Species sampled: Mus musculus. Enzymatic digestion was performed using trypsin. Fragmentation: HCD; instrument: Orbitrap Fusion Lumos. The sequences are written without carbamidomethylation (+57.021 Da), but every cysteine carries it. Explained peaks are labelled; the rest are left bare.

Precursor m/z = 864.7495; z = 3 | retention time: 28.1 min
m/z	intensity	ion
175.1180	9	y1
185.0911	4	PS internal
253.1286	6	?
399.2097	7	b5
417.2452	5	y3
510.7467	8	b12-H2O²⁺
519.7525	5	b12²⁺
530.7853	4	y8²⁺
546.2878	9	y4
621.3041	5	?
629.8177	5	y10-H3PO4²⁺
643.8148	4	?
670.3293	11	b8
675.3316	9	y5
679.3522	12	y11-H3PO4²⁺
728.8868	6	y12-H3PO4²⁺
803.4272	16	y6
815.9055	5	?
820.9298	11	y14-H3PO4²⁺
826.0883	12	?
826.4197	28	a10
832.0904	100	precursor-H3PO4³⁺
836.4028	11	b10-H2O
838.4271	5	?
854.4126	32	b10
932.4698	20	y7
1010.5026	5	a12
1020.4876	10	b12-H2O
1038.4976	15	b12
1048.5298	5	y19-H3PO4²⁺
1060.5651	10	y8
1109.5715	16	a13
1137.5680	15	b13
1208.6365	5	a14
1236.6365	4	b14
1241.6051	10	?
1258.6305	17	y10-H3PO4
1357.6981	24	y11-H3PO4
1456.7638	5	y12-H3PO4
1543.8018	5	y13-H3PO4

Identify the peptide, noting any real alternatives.
1) AGGGRPSSPSPSVVS[Phospho]EKEKEELER (almost certain)

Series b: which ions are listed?
b5, b8, b10, b12, b13 and b14.

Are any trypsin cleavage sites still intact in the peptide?
Total missed: 2 (after K17 and K19).